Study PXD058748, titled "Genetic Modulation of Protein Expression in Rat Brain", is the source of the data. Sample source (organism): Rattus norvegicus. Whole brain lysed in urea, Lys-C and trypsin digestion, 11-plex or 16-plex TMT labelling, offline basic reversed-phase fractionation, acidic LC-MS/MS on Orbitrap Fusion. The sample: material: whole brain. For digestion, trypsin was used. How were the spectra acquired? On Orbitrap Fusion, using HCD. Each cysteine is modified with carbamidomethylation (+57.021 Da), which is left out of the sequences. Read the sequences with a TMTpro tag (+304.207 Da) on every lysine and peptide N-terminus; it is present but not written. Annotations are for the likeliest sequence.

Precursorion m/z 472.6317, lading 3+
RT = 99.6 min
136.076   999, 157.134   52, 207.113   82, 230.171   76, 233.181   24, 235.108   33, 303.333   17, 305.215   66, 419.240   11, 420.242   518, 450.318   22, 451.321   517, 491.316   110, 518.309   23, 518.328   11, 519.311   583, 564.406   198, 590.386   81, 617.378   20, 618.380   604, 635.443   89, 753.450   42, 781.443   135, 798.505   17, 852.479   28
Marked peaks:
y1 +K 451.321
y2 +L 564.406
y3 +A 635.443
y4 +Y 798.505
b1 +D 420.242
b2 +V 519.311
b3 +V 618.380
b4 +Y 781.443
b5 +A 852.479
a2 491.316
a3 590.386
a4 753.450
internal-YA-CO 207.113
internal-YA 235.108
imm(Y) 136.076
tag ion 305.215
ID: DVVYALK (prob. 99%)
Mods: only the fixed ones; Calculated monoisotopic mass: 1414.8681 Da; Precursor error: +3.6 ppm; Matched intensity: 94%; Protein: Histone H4 (H4c2, P62804); Location: 86-92; Taxon: Rattus norvegicus; Residues whose order the peaks leave open: none